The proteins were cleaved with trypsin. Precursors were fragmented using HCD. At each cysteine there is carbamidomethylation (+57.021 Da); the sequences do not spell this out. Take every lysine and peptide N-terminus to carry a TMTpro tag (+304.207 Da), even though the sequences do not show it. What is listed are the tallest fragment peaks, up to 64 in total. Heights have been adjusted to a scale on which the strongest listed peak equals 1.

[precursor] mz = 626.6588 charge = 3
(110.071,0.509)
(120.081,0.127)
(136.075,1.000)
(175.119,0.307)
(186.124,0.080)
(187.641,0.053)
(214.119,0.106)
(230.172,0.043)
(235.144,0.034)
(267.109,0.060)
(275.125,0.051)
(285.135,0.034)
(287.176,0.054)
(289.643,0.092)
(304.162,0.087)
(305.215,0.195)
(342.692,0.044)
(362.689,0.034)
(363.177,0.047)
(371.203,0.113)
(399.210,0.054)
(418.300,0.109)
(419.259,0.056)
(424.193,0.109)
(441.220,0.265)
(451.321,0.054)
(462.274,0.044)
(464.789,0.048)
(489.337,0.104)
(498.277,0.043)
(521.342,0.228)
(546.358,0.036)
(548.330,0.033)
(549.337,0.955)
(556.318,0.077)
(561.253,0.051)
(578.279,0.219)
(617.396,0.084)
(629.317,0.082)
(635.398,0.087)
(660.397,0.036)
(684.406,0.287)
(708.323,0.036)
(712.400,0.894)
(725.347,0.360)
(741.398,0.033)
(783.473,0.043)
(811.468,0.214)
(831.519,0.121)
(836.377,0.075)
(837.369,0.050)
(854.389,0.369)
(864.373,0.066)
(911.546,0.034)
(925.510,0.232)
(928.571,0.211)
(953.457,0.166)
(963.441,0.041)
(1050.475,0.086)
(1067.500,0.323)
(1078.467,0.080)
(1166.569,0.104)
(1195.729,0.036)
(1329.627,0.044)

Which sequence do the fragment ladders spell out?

The precursor ion (m/z 626.6588, charge 3+) has a neutral mass of 1876.955 Da.

y series, C-terminal residue first, counted from water plus a proton (19.018):
y1 175.119: +156.101 = R
y2 304.162: +129.043 = E
y3 441.220: +137.058 = H
y4 578.279: +137.059 = H
y5 725.347: +147.068 = F
y6 854.389: +129.042 = E
y7 953.457: +99.068 = V
y8 1067.500: +114.043 = N
y9 1166.569: +99.069 = V
y10 1329.627: +163.058 = Y
From the last y ion to the whole peptide (MH+): 548.33 = tentatively F + P, or L/I + M, after taking off the terminal +304.21, order unknown

Take a proton (1.007) as the start and read the b series from the N-terminus:
b2 549.337: +548.330 = tentatively F + P, or L/I + M, after taking off the terminal +304.21, order unknown
b3 712.400: +163.063 = Y
b4 811.468: +99.068 = V
b5 925.510: +114.042 = N

Reading, N- to C-terminus: (548.330 Da)YVNVEFHHER (unresolved stretches are given as masses).

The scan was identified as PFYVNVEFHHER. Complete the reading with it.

(tmtpro)-PF accounts for the 548.330 gap (calc. 548.328).
Whole peptide: calculated 1876.955 Da, measured 1876.955.

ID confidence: 99%
Fragment annotation:
110.071 → immonium H
120.081 → immonium F
136.075 → immonium Y
175.119 → y1
186.124 → internal VN-CO
214.119 → internal VN
267.109 → internal HE
275.125 → internal HH
285.135 → internal FH
289.643 → y4^2
304.162 → y2
305.215 → whole tag
363.177 → y5^2
424.193 → y3-NH3
441.220 → y3
521.342 → a2
549.337 → b2
561.253 → y4-NH3
578.279 → y4
684.406 → a3
708.323 → y5-NH3
712.400 → b3
725.347 → y5
783.473 → a4
811.468 → b4
836.377 → y6-H2O
837.369 → y6-NH3
854.389 → y6
925.510 → b5
953.457 → y7
1050.475 → y8-NH3
1067.500 → y8
1166.569 → y9
1329.627 → y10